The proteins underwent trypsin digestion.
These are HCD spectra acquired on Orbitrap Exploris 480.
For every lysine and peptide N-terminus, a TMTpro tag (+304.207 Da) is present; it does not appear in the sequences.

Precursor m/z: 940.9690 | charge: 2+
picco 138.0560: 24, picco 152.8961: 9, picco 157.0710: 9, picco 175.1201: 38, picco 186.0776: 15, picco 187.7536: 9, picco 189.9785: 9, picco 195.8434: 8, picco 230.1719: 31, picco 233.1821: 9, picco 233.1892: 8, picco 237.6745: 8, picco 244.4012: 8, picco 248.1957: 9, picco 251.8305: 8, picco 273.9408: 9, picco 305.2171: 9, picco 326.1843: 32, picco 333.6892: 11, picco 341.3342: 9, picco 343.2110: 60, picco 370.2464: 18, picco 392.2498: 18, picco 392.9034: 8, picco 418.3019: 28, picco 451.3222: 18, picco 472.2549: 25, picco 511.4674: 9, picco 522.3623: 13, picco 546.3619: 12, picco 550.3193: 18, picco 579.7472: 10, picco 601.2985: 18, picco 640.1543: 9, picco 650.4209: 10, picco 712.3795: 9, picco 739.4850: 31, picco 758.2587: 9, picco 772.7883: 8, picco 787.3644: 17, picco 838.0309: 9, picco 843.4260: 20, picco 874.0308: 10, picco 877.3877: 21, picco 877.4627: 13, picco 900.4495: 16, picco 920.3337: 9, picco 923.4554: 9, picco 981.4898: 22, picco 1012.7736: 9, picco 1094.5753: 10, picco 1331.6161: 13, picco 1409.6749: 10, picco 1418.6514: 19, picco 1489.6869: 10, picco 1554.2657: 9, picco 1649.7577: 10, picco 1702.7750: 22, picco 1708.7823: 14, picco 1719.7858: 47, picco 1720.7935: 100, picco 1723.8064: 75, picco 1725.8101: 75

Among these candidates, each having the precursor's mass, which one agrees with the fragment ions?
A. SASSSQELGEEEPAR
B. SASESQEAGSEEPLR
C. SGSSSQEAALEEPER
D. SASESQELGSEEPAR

A, peptide SASSSQELGEEEPAR.

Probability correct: 99%
Labelled peaks: 343.2110 y3; 175.1201 y1; 326.1843 y3-NH3; 472.2549 y4; 981.4898 b7; 1418.6514 y13; 550.3193 b3; 392.2498 b1; 601.2985 y5; 787.3644 y7; 900.4495 y8; 1331.6161 y12; 1094.5753 b8; 1409.6749 b11; 1489.6869 y14; 305.2171 intact tag